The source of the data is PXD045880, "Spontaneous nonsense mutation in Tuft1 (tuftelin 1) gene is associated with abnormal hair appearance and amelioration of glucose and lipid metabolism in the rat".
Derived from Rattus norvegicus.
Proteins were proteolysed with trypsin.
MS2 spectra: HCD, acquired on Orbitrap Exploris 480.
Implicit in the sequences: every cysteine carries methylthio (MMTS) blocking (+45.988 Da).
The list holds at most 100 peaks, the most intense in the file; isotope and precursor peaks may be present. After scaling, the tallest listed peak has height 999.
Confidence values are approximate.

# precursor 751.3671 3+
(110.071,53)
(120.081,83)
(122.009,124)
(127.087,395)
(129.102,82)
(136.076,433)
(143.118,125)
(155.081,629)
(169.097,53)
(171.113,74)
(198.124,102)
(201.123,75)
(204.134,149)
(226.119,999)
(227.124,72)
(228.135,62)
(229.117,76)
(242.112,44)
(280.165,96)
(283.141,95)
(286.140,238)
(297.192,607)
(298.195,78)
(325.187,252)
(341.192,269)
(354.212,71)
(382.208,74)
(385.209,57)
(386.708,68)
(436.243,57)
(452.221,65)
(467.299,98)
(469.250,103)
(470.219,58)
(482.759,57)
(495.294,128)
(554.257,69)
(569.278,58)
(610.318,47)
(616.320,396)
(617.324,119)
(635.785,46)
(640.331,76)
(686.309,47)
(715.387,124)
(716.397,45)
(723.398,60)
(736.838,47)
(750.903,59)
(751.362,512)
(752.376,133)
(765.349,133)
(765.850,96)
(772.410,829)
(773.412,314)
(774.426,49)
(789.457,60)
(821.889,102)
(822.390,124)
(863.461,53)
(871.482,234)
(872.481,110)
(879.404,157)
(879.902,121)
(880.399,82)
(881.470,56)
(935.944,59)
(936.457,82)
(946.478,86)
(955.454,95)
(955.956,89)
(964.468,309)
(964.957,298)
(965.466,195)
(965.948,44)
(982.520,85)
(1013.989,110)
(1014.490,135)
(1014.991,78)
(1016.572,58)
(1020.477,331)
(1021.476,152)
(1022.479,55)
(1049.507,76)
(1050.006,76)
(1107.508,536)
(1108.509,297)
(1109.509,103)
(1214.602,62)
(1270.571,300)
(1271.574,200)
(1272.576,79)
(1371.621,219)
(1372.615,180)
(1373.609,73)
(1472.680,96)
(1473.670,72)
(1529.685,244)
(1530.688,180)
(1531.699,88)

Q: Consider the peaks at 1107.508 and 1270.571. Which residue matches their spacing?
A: The difference is 163.063, which corresponds to tyrosine (Y), residue mass 163.063.

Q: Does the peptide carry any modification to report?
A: No, there is none to report.

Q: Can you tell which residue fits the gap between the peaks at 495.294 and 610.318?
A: The distance between the peaks is 115.024, which fits the residue mass of aspartate (D), 115.027.

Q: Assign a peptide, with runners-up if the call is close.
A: GPAVGIDLGTTYSCVGVFQHGK (0.99)

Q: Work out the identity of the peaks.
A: 226.119 (b3) | 772.410 (y7) | 155.081 (b2) | 297.192 (a4) | 1107.508 (y10) | 751.362 (parent^3) | 136.076 (Y immonium) | 616.320 (y5) | 127.087 (a2) | 1020.477 (y9) | 773.412 (y7 M+1) | 1270.571 (y11) | 1108.509 (y10 M+1) | 341.192 (y3) | 325.187 (b4) | 1529.685 (y14) | 286.140 (int(GID)) | 871.482 (y8) | 1371.621 (y12) | 1271.574 (y11 M+1) | 1530.688 (y14 M+1) | 1372.615 (y12 M+1) | 879.404 (y16^2) | 1021.476 (y9 M+1) | 204.134 (y2) | 1014.490 (y19^2 M+1) | 765.349 (y14^2) | 495.294 (b6) | 143.118 (int(AV-28)) | 715.387 (y6) | 822.390 (y15^2 M+1) | 879.902 (y16^2 M+1) | 617.324 (y5 M+1) | 872.481 (y8 M+1) | 1013.989 (y19^2) | 1109.509 (y10 M+2) | 469.250 (y4) | 821.889 (y15^2) | 198.124 (a3) | 467.299 (a6) | 765.850 (y14^2 M+1) | 955.454 (y18-18^2) | 955.956 (y18-18^2 M+1) | 1531.699 (y14 M+2) | 982.520 (b11) | 120.081 (F immonium) | 129.102 (y1-18) | 880.399 (y16^2 M+2) | 1272.576 (y11 M+2) | 1014.991 (y19^2 M+2) | 298.195 (a4 M+1) | 1050.006 (y20^2 M+1) | 229.117 (int(ID)) | 1049.507 (y20^2) | 201.123 (int(ID-28)) | 382.208 (b5) | 171.113 (int(AV)) | 1373.609 (y12 M+2) | 227.124 (b3 M+1) | 354.212 (a5) | 554.257 (y10^2) | 386.708 (y7^2) | 452.221 (y4-17) | 228.135 (int(AVG)) | 1214.602 (b13-18) | 723.398 (b8) | 935.944 (y17^2) | 436.243 (y8^2) | 385.209 (int(VGID)) | 881.470 (b10) | 1022.479 (y9 M+2) | 110.071 (H immonium) | 863.461 (b10-18) | 169.097 (int(PA)) | 736.838 (y13^2) | 610.318 (b7) | 686.309 (y12^2) | 635.785 (y11^2) | 716.397 (y6 M+1)

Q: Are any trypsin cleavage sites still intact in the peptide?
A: It has none.